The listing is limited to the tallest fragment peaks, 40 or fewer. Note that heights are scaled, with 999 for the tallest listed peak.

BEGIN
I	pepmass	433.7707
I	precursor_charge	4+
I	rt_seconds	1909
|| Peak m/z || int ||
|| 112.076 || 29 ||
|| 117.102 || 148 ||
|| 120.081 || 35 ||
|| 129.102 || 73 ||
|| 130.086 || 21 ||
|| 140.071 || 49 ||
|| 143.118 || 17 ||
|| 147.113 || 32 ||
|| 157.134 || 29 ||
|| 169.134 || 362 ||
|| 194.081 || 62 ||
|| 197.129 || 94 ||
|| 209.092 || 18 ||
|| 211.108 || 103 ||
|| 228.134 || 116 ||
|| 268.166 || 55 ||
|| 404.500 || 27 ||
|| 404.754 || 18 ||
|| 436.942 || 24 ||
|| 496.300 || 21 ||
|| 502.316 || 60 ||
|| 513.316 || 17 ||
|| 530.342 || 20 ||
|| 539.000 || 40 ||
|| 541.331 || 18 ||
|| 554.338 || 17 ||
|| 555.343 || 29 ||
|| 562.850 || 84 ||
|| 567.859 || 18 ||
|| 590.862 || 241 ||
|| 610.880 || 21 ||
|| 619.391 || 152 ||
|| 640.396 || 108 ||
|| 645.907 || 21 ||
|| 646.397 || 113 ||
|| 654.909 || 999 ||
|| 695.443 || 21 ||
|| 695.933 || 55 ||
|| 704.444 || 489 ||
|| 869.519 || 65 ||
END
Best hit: VQPVAIVRPLERQVK
Confidence: secure
Elemental formula: C78H138N24O20 | Precursor error: +1.0 ppm | Share of listed intensity explained: 77% | Cleavages seen: 10 of 14 | Measured neutral mass: 1731.054 Da | Order not shown by the fragments: V1-Q2, P9-E11, R12-Q13
Matched peaks: 654.909 (y11++), 704.444 (y12++), 169.134 (int PV-CO), 619.391 (y10++), 228.134 (b2), 646.397 (y11-NH3++), 211.108 (b2-NH3), 197.129 (int PV), 562.850 (y9++), 129.102 (y1-H2O), 869.519 (y7), 502.316 (y13+++), 268.166 (int PVA), 695.933 (y12-NH3++), 147.113 (y1), 436.942 (y11+++), 610.880 (y10-NH3++), 695.443 (y12-H2O++), 496.300 (b13+++), 645.907 (y11-H2O++), 130.086 (y1-NH3), 530.342 (y4), 513.316 (y8++), 554.338 (y9-NH3++)

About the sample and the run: Sample conditions: run type: standard. Fragmentation type: HCD. The peptides are synthetic standards.